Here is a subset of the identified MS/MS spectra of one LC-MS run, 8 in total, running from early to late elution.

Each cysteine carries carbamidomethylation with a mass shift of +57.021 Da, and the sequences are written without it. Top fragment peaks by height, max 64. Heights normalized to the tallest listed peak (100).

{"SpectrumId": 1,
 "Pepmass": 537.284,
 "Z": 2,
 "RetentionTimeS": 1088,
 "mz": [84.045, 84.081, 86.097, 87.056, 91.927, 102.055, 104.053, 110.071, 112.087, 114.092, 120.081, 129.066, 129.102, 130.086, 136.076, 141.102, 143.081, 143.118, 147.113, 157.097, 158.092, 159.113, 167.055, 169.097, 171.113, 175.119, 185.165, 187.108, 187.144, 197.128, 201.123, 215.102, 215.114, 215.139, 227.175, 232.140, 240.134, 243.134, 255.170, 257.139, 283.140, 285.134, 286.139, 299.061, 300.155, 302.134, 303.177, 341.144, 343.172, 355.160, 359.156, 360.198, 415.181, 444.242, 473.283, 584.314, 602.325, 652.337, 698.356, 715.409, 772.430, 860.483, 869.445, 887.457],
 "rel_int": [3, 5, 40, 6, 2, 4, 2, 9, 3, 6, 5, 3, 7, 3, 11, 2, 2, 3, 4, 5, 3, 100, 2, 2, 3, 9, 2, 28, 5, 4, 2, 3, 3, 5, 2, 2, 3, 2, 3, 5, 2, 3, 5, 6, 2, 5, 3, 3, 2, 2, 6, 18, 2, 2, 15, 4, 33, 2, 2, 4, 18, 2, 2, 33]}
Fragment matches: {"a2": 159.113, "immonium L/I": 86.097, "y9": 887.457, "y6": 602.325, "b2": 187.108, "y4": 360.198, "y8": 772.430, "y5": 473.283, "y1": 175.119, "b4": 359.156, "internal IE-CO": 215.139, "b3": 302.134, "internal DGI": 286.139, "y6-H2O": 584.314, "y7": 715.409, "immonium E": 102.055, "internal GI-CO": 143.118, "internal VD": 215.102, "y1-NH3": 158.092, "y3": 303.177, "b4-H2O": 341.144, "internal GI": 171.113, "internal GA": 129.066, "immonium R-NH3": 112.087, "immonium E-H2O": 84.045, "y2-NH3": 215.114, "y4-NH3": 343.172, "y9-H2O": 869.445, "y2": 232.140, "internal IE": 243.134, "b2-H2O": 169.097, "internal DGIE": 415.181, "internal GIE": 300.155}
Call: SVDGIEIGAGR
Reliability: 99%

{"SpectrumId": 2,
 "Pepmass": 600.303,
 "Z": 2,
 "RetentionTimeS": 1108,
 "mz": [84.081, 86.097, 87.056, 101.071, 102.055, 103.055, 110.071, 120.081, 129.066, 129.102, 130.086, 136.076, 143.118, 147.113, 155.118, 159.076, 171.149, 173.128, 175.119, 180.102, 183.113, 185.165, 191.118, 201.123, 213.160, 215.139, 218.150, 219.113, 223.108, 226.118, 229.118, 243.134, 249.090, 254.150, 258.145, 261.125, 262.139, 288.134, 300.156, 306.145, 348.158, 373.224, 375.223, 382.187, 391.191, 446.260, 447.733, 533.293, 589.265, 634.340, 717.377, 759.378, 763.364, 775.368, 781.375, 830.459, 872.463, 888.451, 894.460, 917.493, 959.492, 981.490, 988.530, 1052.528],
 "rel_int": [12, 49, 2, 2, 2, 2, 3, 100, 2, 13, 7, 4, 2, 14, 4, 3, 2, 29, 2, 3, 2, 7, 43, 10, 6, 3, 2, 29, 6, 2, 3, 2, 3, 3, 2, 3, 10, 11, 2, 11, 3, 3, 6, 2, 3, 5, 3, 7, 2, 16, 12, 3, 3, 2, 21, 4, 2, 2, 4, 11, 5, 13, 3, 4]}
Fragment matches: {"immonium F": 120.081, "immonium L/I": 86.097, "a2": 191.118, "internal SI-CO": 173.128, "b2": 219.113, "y7": 781.375, "y6": 634.340, "y1": 147.113, "y1-H2O": 129.102, "y9": 981.490, "y7-CH4SO": 717.377, "immonium K-NH3": 84.081, "b3-H2O": 288.134, "y9-CH4SO": 917.493, "b3": 306.145, "y2": 262.139, "internal SI": 201.123, "y5": 533.293, "y1-NH3": 130.086, "y3": 375.223, "y4": 446.260, "y8": 894.460, "y8-CH4SO": 830.459, "y10": 1052.528, "internal LD": 229.118, "y7-H2O": 763.364, "y7²⁺": 391.191, "y10-CH4SO": 988.530, "internal M[Oxidation]T": 249.090, "internal AS": 159.076, "y8²⁺": 447.733, "internal IM[Oxidation]": 261.125, "internal SIM[Oxidation]": 348.158, "y7-H2O²⁺": 382.187, "internal SI-H2O": 183.113, "internal ALD": 300.156, "y5-H2O²⁺": 258.145}
Call: FASIM[Oxidation]TSALDK
Reliability: 99%

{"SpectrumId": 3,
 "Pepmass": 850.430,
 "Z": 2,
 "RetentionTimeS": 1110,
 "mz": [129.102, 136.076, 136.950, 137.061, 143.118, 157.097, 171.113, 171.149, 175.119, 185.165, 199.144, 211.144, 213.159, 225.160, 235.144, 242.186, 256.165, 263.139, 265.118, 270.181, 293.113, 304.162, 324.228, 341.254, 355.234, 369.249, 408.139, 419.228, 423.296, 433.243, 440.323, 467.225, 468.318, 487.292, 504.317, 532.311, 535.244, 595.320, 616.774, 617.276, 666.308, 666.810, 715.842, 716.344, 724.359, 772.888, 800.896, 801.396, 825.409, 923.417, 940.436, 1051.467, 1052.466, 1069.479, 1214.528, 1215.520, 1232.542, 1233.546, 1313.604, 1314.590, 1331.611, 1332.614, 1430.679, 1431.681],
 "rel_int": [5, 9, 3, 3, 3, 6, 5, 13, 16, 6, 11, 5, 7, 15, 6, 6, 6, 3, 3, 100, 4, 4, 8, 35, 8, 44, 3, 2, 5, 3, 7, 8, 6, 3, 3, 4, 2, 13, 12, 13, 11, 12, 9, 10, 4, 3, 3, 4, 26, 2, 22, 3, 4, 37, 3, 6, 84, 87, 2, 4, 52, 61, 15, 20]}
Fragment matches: {"b3": 270.181, "y9 iso1": 1233.546, "y9": 1232.542, "y10 iso1": 1332.614, "y10": 1331.611, "b4": 369.249, "y8": 1069.479, "a4": 341.254, "y6": 825.409, "y7": 940.436, "y11 iso1": 1431.681, "y1": 175.119, "y11": 1430.679, "y9²⁺ iso1": 617.276, "y4": 595.320, "internal VV-CO": 171.149, "y10²⁺ iso1": 666.810, "y9²⁺": 616.774, "y10²⁺": 666.308, "internal VV": 199.144, "y11²⁺ iso1": 716.344, "immonium Y": 136.076, "y11²⁺": 715.842, "y3": 467.225, "internal IV": 213.159, "a5": 440.323, "internal VY-CO": 235.144, "internal IV-CO": 185.165, "b2": 157.097, "y9-NH3": 1215.520, "b5": 468.318, "a3": 242.186, "internal GI": 171.113, "a2": 129.102, "y13²⁺ iso1": 801.396, "y2": 304.162, "y5": 724.359, "internal YE": 293.113, "y10-NH3": 1314.590, "internal VY": 263.139, "internal YE-CO": 265.118, "internal GI-CO": 143.118, "y9-H2O": 1214.528, "y13²⁺": 800.896, "y8-H2O": 1051.467, "internal YED": 408.139, "y8²⁺": 535.244, "y7-NH3": 923.417, "y10-H2O": 1313.604}
Call: VGIVVYEDTEKYER
Reliability: 99%

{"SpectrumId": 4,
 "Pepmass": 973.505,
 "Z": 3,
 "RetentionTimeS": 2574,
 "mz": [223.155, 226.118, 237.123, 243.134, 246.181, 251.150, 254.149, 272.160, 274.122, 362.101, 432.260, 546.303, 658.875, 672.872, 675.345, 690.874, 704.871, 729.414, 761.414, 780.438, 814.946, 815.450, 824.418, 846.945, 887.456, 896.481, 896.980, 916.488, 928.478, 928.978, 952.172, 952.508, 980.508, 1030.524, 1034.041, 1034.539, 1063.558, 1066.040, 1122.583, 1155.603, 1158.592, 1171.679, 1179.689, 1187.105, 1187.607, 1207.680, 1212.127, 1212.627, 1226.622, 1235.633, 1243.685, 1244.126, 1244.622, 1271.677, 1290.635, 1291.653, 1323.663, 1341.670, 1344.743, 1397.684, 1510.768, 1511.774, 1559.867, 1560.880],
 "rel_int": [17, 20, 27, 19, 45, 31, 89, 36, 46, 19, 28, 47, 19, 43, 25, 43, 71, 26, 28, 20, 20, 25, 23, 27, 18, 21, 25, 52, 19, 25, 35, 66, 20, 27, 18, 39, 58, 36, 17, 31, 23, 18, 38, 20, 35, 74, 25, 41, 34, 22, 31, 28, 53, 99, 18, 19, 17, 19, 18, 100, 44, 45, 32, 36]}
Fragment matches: {"y12": 1397.684, "b13": 1271.677, "b3-H2O": 254.149, "b13-CH4SO": 1207.680, "b14²⁺": 704.871, "prec-CH4SO³⁺ iso1": 952.508, "y9": 1063.558, "b24²⁺ iso1": 1244.622, "y8": 916.488, "y4": 546.303, "y13 iso1": 1511.774, "y2": 246.181, "y13": 1510.768, "b21²⁺": 1066.040, "b3": 272.160, "b23²⁺ iso1": 1187.607, "prec-CH4SO³⁺": 952.172, "y10": 1226.622, "internal LH": 251.150, "a13": 1243.685, "b24²⁺": 1244.126, "b15²⁺": 761.414, "y3": 432.260, "b17²⁺": 846.945, "b18²⁺ iso1": 928.978, "y5": 675.345, "y14²⁺": 824.418, "b12": 1158.592, "b23²⁺": 1187.105, "b18²⁺": 928.478, "internal LE": 243.134, "b14-CH4SO": 1344.743, "internal LH-CO": 223.155, "b22²⁺": 1122.583}
Call: GTILSGM[Oxidation]RPTGALHLGNYFGALENWVK
Reliability: 99%

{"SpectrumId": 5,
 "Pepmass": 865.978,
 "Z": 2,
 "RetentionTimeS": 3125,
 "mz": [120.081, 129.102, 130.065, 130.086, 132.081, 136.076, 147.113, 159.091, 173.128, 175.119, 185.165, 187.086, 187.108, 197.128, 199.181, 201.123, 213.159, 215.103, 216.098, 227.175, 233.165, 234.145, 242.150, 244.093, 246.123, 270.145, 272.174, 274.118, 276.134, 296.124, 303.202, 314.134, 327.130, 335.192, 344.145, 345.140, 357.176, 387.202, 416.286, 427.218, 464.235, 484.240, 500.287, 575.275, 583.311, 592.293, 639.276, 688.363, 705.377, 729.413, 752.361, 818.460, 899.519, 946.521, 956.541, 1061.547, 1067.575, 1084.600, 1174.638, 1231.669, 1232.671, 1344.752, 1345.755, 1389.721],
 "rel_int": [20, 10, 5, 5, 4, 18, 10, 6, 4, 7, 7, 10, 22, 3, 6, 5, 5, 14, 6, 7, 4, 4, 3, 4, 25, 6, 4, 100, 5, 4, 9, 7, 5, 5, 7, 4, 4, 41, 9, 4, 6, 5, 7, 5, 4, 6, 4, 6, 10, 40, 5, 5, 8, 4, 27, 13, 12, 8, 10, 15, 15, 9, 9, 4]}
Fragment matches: {"b2": 274.118, "b3": 387.202, "y7": 729.413, "y10": 956.541, "a2": 246.123, "immonium F": 120.081, "y12 iso1": 1232.671, "y12": 1231.669, "y11-NH3": 1067.575, "y1": 147.113, "y1-H2O": 129.102, "y4": 416.286, "y3": 303.202, "y13 iso1": 1345.755, "y13": 1344.752, "y11": 1084.600, "y9": 899.519, "internal PSE": 314.134, "internal IL": 227.175, "b4": 500.287, "immonium W": 159.091, "internal IL-CO": 199.181, "internal FQ": 276.134, "y1-NH3": 130.086, "internal PSELG": 484.240, "internal PSELGV": 583.311, "internal LPSE": 427.218, "internal PSE-H2O": 296.124}
Call: SWILFQGGLPSELGVK
Reliability: 99%

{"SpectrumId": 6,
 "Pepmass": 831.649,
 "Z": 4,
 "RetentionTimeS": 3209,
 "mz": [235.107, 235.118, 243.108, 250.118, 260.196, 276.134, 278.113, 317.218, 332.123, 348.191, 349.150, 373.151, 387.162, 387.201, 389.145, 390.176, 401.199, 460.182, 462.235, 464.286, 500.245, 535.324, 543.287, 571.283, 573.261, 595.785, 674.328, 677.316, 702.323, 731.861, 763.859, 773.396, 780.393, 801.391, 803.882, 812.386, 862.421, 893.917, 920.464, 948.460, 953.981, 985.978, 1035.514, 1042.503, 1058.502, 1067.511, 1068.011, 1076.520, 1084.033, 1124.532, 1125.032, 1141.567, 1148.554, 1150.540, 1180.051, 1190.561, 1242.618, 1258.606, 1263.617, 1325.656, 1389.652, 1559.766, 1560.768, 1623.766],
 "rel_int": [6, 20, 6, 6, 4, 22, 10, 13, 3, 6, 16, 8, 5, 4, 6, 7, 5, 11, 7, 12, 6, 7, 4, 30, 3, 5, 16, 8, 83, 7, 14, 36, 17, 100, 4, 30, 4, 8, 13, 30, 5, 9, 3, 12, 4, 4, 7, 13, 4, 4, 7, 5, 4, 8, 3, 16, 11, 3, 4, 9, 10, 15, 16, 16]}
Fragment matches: {"b7": 801.391, "b6": 702.323, "a7": 773.396, "y14²⁺": 812.386, "b8": 948.460, "b5": 571.283, "internal FQ": 276.134, "internal PH": 235.118, "a6": 674.328, "y14-CH4SO iso1": 1560.768, "y14": 1623.766, "internal NYA": 349.150, "b10": 1190.561, "y14-CH4SO": 1559.766, "y13²⁺": 763.859, "y3": 317.218, "a8": 920.464, "b9": 1076.520, "y9": 1042.503, "y4": 464.286, "y11": 1242.618, "y12": 1389.652, "internal NY": 278.113, "y17²⁺": 985.978, "y12-CH4SO": 1325.656, "y15²⁺": 893.917, "b11²⁺": 677.316, "y5": 535.324, "y18²⁺ iso1": 1068.011, "internal NYAL": 462.235, "y13-CH4SO²⁺": 731.861, "y19²⁺ iso1": 1125.032, "internal FQN": 390.176, "internal QN": 243.108, "internal YAL": 348.191, "internal NY-CO": 250.118, "internal YA": 235.107, "b4": 500.245, "y10": 1141.567, "b10²⁺": 595.785, "b3": 387.162, "y17-CH4SO²⁺": 953.981, "b7²⁺": 401.199, "a5": 543.287, "y19²⁺": 1124.532, "y2": 260.196, "b9-H2O": 1058.502, "y18²⁺": 1067.511, "y20-NH3²⁺": 1180.051, "y18-CH4SO²⁺": 1035.514}
Call: DRDIAMVFQNYALYPHM[Oxidation]TVFDNMAFGLK
Reliability: 99%

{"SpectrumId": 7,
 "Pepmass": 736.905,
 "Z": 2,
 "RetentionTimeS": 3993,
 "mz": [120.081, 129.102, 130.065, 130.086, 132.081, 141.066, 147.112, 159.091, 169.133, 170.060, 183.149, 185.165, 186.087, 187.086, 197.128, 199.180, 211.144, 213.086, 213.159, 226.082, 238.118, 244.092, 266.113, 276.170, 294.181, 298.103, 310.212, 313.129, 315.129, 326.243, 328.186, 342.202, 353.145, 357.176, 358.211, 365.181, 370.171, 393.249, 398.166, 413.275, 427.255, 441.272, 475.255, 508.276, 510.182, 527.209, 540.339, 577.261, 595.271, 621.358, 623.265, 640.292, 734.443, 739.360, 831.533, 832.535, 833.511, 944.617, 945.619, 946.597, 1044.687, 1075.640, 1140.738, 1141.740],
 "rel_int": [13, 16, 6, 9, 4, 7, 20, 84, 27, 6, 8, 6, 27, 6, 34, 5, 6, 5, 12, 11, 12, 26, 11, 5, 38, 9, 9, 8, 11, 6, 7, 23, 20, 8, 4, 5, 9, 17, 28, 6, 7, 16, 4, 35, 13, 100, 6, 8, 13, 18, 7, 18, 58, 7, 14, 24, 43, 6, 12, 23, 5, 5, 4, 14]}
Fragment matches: {"b5": 527.209, "y6": 734.443, "y7": 833.511, "y2": 294.181, "y4": 508.276, "b4": 398.166, "internal AN": 186.087, "internal NE": 244.092, "y8": 946.597, "internal ELV": 342.202, "y1": 147.112, "y5": 621.358, "b6": 640.292, "y3": 393.249, "internal VLID": 441.272, "y1-H2O": 129.102, "immonium F": 120.081, "b5-NH3": 510.182, "internal LV": 213.159, "internal ANE": 315.129, "b3-H2O": 266.113, "internal NE-H2O": 226.082, "y1-NH3": 130.086, "a4": 370.171, "internal NEL": 357.176, "b7": 739.360, "internal IDV": 328.186, "b6-NH3": 623.265, "internal LV-CO": 185.165, "internal LVL": 326.243, "y9": 1075.640, "y2-H2O": 276.170, "b2": 213.086, "internal IDVF": 475.255}
Call: [Gln->pyro-Glu]-QTANELVLIDVFK
Reliability: 99%

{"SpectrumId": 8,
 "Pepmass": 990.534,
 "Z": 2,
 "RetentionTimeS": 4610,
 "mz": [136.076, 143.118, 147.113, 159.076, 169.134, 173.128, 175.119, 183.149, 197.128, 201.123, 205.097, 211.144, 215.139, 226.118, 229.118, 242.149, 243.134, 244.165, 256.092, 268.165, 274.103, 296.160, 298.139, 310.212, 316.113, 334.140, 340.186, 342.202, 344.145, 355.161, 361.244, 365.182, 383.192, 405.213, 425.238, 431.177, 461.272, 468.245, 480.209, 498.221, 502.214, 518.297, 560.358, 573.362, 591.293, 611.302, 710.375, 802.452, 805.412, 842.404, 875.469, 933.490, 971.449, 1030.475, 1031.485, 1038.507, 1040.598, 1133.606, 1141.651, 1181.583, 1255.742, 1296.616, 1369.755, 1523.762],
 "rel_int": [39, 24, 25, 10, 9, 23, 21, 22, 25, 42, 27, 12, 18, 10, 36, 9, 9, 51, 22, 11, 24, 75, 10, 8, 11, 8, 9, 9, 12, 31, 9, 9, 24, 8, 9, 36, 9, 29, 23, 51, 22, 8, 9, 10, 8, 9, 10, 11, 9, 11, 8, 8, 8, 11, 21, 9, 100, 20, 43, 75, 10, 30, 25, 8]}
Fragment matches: {"y9": 1040.598, "b3": 296.160, "b5": 498.221, "y10": 1141.651, "internal SDLD": 431.177, "internal PQE": 355.161, "internal PQEI": 468.245, "y12": 1369.755, "y1": 147.113, "a2": 197.128, "b4": 383.192, "internal ASD": 274.103, "b5-H2O": 480.209, "internal ASD-H2O": 256.092, "internal DLD": 344.145, "a3": 268.165, "internal PQEIIE": 710.375, "y5": 573.362, "b4-H2O": 365.182, "internal LDL": 342.202, "b6": 611.302}
Call: [Gln->pyro-Glu]-QIASDLDLTPQEIIEALK
Reliability: 90%

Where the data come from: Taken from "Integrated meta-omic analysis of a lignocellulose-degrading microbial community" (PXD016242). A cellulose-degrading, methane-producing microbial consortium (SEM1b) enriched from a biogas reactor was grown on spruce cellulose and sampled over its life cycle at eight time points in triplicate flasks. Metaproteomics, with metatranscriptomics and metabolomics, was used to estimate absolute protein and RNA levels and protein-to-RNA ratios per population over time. Experimental condition: organism: SEM1b microbial consortium (Ruminiclostridium thermocellum, Coprothermobacter proteolyticus, Methanothermobacter thermautotrophicus and others); material: cells from culture; medium: spruce cellulose medium; time: 13 h. Digestion was done with trypsin. Spectra from Q Exactive, fragmentation method HCD.